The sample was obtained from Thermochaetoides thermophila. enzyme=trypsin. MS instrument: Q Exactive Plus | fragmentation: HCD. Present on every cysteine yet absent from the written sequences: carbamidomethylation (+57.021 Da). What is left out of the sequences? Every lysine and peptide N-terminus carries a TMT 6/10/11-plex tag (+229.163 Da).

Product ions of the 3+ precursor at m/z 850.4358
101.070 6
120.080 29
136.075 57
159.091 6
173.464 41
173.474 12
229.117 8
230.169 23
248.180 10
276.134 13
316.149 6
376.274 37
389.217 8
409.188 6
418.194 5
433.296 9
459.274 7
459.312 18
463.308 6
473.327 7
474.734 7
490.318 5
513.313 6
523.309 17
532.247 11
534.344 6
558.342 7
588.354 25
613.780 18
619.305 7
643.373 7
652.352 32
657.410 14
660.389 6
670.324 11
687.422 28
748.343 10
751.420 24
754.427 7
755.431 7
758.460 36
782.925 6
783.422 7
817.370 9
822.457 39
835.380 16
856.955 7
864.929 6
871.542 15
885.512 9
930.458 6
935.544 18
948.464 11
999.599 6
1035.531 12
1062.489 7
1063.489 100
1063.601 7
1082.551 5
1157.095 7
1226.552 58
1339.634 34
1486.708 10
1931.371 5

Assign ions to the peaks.
101.07: Imm-Q; 120.08: Imm-F; 136.08: Imm-Y; 229.12: int(LD); 230.17: tag ion; 276.13: int(FQ); 316.15: int(SLD); 376.27: y1; 389.22: int(LFQ); 459.27: b2; 459.31: y2-CH4SO; 523.31: y2; 588.35: y3-CH4SO; 619.31: b3; 652.35: y3; 687.42: y4-CH4SO; 748.34: b4; 751.42: y4; 758.46: y5-CH4SO; 817.37: b5-H2O; 822.46: y5; 835.38: b5; 871.54: y6-CH4SO; 930.46: b6-H2O; 935.54: y6; 948.46: b6; 999.60: y7-CH4SO; 1063.49: b7; 1063.60: y7; 1226.55: b8; 1339.63: b9; 1486.71: b10

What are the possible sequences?
TQCESLDYLFQLAVEM(ox)K
Assignment confidence: 99%

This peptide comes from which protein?
Methylthioribulose-1-phosphate dehydratase (MDE1, G0SDZ8, Chaetomium thermophilum), residues 223 to 239.

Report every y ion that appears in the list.
y1, y2, y3, y4, y5, y6 and y7.

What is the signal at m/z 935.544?
The peak at m/z 935.544 belongs to y6, i.e. the last 6 residues (LAVEMK), charge 1+.